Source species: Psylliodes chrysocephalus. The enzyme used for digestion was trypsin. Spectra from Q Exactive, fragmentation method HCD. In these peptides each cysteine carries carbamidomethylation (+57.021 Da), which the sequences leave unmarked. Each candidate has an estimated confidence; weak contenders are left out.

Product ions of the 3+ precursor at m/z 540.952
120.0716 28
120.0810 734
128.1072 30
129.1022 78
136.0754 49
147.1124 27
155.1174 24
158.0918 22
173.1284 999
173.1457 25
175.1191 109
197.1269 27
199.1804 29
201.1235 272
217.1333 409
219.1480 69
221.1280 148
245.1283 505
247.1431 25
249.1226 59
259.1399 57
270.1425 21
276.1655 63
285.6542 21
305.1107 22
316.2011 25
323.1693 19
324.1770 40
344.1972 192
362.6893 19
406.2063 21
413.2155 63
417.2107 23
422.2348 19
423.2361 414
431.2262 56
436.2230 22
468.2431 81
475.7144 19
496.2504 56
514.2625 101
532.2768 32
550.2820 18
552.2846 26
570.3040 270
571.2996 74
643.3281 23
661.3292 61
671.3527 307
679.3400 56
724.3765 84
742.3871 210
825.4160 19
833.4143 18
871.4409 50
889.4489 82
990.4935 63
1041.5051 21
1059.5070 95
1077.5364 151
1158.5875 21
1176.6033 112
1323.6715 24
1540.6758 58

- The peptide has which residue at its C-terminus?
  It is arginine (R).

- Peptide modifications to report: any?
  No.

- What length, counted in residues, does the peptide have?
  Residues: 14.

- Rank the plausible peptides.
  TVPFVSTFATFFTR
How sure: high

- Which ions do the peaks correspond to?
  immonium F 120.0810, y1-NH3+ 158.0918, a2+ 173.1284, y1+ 175.1191, int(VP) 197.1269, b2+ 201.1235, int(PF-CO) 217.1333, int(FV-CO) 219.1480, int(TF-CO) 221.1280, int(PF) 245.1283, int(FV) 247.1431, int(TF) 249.1226, y2-NH3+ 259.1399, y2+ 276.1655, y4++ 285.6542, int(VPF) 344.1972, y6-H2O++ 362.6893, y3-NH3+ 406.2063, y3+ 423.2361, int(PFVS) 431.2262, y7-H2O++ 436.2230, int(PFVST) 532.2768, y4-H2O+ 552.2846, y4+ 570.3040, y5+ 671.3527, int(PFVSTF) 679.3400, y6-H2O+ 724.3765, y6+ 742.3871, y7-H2O+ 871.4409, y7+ 889.4489, y8+ 990.4935, y9+ 1077.5364, y10-H2O+ 1158.5875, y10+ 1176.6033, y11+ 1323.6715

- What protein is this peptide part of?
  transketolase (PSYICH_LOCUS4261, A0A9P0CRY4), residues 387 to 400.

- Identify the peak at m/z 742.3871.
  The peak at m/z 742.3871 belongs to y6+, i.e. the last 6 residues (ATFFTR), charge 1+.

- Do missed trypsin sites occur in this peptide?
  Zero.

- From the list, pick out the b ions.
  b2.